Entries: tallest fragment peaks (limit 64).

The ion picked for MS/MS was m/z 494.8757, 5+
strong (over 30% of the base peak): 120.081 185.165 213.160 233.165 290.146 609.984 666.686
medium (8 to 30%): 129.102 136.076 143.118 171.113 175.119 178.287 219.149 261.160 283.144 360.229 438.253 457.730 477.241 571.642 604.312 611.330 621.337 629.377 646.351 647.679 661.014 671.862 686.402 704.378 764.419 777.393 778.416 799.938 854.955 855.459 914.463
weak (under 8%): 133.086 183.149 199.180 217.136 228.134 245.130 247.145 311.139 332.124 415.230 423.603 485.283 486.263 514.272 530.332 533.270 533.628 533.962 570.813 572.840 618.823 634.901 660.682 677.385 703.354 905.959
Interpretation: LVFLGLDNAGKTTLLHMLKDDR, probability 99%
Mods: none; Theoretical neutral mass: 2469.3414 Da; Precursor error: +0.3 ppm; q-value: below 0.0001; Order taken from the database: L1-V2, G10-K11, K19-D20
Peaks accounted for:
120.081: Imm-F
143.118: int LG-CO
171.113: int LG
175.119: y1
185.165: a2
213.160: b2
217.136: int ML-CO
219.149: int VF-CO
233.165: int FL-CO
245.130: int ML
247.145: int VF
261.160: int FL
290.146: y2
360.229: b3
457.730: y7²⁺
514.272: y8²⁺
530.332: b5
533.270: y4
533.628: y14³⁺
533.962: y14³⁺ isotope
570.813: y9²⁺
571.642: y15³⁺
609.984: y16³⁺
621.337: y10²⁺
646.351: y5
647.679: y17³⁺
666.686: y18³⁺
671.862: y11²⁺
704.378: y19³⁺
764.419: y13²⁺
777.393: y6
799.938: y14²⁺
855.459: b8-NH3
905.959: y16-NH3²⁺

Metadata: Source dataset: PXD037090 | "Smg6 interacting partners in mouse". The sample derives from Mus musculus. Sample conditions: material: chromatoid body from testis; genotype: Smg6 germ-cell conditional knockout (Ngn3-Cre); extract: DDX4 immunoprecipitation (chromatoid body isolation). Digest: trypsin. Instrument: LTQ Orbitrap Elite; fragmentation: HCD.